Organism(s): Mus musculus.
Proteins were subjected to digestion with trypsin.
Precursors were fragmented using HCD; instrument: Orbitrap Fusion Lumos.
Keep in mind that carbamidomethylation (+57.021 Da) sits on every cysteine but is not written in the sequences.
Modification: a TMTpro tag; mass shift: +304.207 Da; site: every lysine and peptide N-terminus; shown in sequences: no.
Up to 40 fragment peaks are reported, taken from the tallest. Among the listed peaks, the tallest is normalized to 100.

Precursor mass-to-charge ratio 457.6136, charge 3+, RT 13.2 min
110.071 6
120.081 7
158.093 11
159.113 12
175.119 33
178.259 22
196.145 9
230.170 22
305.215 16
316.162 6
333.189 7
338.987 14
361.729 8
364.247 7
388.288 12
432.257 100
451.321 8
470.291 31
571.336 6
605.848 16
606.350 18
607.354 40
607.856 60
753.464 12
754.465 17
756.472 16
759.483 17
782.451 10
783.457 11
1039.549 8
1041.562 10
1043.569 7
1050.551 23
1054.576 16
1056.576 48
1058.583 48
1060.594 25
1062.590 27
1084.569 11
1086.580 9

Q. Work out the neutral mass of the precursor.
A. 1369.819 Da, which is the difference m/z − 1.00728 multiplied by 3.

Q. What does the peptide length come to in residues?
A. The peptide has 7 residues.

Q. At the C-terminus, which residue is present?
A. Arginine, i.e. R.

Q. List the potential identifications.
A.
1. KSDVGTR (strong, 95%)

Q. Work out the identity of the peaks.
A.
432.257 y4
175.119 y1
470.291 b3++
305.215 intact tag
158.093 y1-NH3
333.189 y3
316.162 y3-NH3

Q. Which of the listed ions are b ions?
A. b3.

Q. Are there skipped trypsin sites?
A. No cut occurred after K1, so the count is 1.

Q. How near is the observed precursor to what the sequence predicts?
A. Calc. m/z 457.6131, error +1.1 ppm.